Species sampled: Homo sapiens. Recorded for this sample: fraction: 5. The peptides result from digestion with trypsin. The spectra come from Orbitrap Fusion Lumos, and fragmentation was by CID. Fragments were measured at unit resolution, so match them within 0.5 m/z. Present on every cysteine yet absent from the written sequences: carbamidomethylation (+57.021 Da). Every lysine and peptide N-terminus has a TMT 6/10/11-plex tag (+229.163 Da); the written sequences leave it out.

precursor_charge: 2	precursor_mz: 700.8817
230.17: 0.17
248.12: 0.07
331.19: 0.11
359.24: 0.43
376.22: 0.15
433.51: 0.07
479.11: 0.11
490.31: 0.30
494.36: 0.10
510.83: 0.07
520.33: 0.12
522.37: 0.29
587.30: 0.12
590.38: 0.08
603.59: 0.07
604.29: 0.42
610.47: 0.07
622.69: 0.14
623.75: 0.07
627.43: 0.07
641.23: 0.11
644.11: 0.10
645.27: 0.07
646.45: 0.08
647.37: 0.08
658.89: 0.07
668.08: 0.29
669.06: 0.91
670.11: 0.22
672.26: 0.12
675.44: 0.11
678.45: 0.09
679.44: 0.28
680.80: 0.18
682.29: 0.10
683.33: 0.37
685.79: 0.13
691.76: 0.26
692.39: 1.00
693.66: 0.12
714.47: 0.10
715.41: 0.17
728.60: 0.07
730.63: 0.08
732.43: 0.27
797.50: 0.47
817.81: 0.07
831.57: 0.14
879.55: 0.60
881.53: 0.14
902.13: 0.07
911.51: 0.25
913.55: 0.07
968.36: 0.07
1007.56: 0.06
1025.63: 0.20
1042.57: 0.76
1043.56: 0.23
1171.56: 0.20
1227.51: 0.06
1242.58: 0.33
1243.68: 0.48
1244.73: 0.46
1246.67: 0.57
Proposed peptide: EYFQNGGK [almost certain, 99%]
Chemical formula: C58[13C]8H99N13[15N]2O18
Monoisotopic mass: 1399.7502 Da
Mass error: -0.9 ppm
Matched intensity: 41%
Cleavages seen: 7 of 7
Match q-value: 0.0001
From protein: S-adenosylmethionine sensor upstream of mTORC1 (SAMTOR, Q1RMZ1)
Residues: 105-112
Protein's organism: Homo sapiens
Ions assigned: y7 (1042.57), y6 (879.55), b4 (797.50), b1 (359.24), y4 (604.29), y3 (490.31), b2 (522.37), y5 (732.43), precursor-18^2 (691.76), b5 (911.51), y7 isotope (1043.56), b7 or y7-17 (1025.63), y5-17 (715.41), y1 (376.22), y4-17 (587.30), a3 (641.23), a1 (331.19), y5-18 (714.47), a2 (494.36), b6 (968.36), y2 (433.51), b7-18 (1007.56)